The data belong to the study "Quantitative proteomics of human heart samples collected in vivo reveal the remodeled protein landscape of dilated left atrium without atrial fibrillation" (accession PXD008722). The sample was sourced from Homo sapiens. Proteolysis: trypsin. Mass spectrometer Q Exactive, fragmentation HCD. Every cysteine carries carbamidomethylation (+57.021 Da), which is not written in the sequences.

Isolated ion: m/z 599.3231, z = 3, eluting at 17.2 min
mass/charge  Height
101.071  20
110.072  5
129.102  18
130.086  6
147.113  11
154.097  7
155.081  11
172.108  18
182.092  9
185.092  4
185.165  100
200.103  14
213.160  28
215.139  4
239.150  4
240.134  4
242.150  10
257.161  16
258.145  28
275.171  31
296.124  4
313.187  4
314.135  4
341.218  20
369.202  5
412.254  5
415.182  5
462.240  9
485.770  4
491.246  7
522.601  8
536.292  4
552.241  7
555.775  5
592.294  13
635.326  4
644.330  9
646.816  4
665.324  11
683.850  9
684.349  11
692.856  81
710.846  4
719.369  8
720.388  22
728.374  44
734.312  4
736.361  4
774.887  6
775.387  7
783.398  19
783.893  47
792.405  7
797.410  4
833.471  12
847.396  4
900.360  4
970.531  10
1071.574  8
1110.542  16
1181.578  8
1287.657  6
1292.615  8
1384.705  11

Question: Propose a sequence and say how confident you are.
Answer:
  VIQAPSETHIKTTDQK (0.99)

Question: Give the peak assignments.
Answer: a2 = 185.165, y12++ = 692.856, y14-NH3++ = 783.893, y13++ = 728.374, y2 = 275.171, y2-NH3 = 258.145, b2 = 213.160, y6 = 720.388, b3 = 341.218, immonium Q = 101.071, y14-H2O++ = 783.398, int. QA-CO = 172.108, y1-H2O = 129.102, y2-H2O = 257.161, int. QA = 200.103, y5 = 592.294, y7 = 833.471, y12 = 1384.705, int. PSETHI = 665.324, y12-NH3++ = 684.349, y1 = 147.113, int. IQ = 242.150, y8 = 970.531, y11++ = 644.330, y12-H2O++ = 683.850, y9 = 1071.574, y13-H2O++ = 719.369, y14++ = 792.405, int. PSETH = 552.241, y4 = 491.246, y11 = 1287.657, y1-NH3 = 130.086, int. PSET = 415.182, b4 = 412.254, immonium H = 110.072, int. PSE = 314.135, y9++ = 536.292, int. PSE-H2O = 296.124, y11-H2O++ = 635.326, int. PS = 185.092, int. IQA = 313.187, y8++ = 485.770

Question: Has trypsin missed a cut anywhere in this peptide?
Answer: 1 missed: after K11.

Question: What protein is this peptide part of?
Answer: Titin (TTN, Q8WZ42), residues 768 to 783.